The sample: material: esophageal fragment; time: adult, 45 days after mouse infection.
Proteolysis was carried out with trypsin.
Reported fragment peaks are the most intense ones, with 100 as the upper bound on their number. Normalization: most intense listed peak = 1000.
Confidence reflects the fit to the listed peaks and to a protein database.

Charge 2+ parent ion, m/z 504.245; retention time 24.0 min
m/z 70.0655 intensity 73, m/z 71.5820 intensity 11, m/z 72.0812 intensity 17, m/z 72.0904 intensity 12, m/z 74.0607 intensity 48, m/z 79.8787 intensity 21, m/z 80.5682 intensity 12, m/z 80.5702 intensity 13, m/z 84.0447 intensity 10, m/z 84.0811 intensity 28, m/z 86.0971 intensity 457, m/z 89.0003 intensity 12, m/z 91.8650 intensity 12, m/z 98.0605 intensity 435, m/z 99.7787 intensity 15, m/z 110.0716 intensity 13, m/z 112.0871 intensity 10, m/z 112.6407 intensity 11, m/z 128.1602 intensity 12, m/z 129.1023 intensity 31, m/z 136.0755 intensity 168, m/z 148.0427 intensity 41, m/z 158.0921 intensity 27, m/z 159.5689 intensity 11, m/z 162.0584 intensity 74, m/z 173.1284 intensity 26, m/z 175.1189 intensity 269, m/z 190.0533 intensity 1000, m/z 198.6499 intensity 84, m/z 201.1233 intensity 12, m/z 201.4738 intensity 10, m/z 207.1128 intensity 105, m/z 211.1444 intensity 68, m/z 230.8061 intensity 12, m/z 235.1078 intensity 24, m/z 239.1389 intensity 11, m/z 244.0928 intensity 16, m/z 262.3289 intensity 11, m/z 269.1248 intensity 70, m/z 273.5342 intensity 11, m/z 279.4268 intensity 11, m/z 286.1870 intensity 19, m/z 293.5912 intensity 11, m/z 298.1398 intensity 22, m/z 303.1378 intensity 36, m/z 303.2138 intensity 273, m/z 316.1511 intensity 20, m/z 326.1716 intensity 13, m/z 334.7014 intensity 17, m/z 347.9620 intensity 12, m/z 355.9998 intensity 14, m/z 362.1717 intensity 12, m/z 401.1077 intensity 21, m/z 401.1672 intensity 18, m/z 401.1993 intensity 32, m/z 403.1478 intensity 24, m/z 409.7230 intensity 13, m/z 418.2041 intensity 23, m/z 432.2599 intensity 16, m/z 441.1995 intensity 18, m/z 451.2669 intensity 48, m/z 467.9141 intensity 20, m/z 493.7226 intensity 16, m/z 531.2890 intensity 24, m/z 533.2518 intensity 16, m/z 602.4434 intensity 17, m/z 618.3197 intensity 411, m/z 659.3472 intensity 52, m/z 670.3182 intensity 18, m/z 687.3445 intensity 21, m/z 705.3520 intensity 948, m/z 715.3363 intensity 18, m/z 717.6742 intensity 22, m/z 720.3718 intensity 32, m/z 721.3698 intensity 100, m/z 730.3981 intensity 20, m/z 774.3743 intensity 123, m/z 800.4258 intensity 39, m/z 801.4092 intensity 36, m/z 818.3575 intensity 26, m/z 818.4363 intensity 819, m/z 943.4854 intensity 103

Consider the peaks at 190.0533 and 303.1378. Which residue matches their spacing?
The separation is 113.0845, consistent with leucine or isoleucine (L/I) at residue mass 113.0841.

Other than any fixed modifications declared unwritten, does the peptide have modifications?
Yes (acetylation on the N-terminus and oxidation on M1).

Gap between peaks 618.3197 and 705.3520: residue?
The gap amounts to 87.0323; the matching residue is serine (S) at residue mass 87.0320.

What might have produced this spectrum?
[Acetyl]-M[Oxidation]LSDAEKR
Estimated probability: 0.99

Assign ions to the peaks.
E-H2O immonium 84.0447
K-NH3 immonium 84.0811
L/I immonium 86.0971
R-NH3 immonium 112.0871
y1-NH3 158.0921
a1 162.0584
int(LS-CO) 173.1284
y1 175.1189
b1 190.0533
int(LS) 201.1233
b2-CH4SO 239.1389
y2-NH3 286.1870
int(LSD-H2O) 298.1398
b2 303.1378
y2 303.2138
int(LSD) 316.1511
b3-CH4SO 326.1716
a3 362.1717
int(SDAE) 403.1478
y7^2+ 409.7230
y3 432.2599
b4-CH4SO 441.1995
y5 618.3197
y6-H2O 687.3445
y6 705.3520
y7-H2O 800.4258
y7-NH3 801.4092
y7 818.4363

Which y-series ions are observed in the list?
y1, y2, y3, y5, y6 and y7.